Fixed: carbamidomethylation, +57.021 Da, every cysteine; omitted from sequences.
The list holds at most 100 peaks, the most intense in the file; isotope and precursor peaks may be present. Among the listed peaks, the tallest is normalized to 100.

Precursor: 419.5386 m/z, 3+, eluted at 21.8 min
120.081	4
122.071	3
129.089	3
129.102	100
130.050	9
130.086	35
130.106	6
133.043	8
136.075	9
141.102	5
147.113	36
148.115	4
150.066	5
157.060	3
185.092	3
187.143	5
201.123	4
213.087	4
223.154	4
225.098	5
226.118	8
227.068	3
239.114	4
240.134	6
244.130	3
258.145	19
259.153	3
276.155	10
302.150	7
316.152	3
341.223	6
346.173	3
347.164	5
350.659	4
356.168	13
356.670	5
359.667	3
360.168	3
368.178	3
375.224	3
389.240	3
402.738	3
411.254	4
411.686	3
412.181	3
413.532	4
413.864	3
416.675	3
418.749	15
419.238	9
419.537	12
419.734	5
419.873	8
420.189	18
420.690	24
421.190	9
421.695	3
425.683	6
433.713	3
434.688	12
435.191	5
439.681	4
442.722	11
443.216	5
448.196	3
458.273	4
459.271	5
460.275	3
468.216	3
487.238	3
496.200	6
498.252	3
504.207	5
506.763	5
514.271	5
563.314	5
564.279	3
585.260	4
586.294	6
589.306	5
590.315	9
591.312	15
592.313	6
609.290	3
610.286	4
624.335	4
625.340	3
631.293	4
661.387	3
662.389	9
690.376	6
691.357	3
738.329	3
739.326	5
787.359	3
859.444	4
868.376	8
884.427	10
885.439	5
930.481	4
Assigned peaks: 258.145 = y3-H2O; 419.537 = parent(3+); 276.155 = y3; 419.873 = parent(3+) 13C; 868.376 = b8; 739.326 = b7; 413.532 = parent-H2O(3+); 389.240 = y4; 413.864 = parent-H2O(3+) 13C
ID: EPAEQPSELVSA - 0.40
Observed mass: 1255.594 Da

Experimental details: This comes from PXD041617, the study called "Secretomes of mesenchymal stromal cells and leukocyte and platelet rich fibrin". The sample was taken from Homo sapiens. For digestion, trypsin was used. These are HCD spectra acquired on LTQ Orbitrap Elite.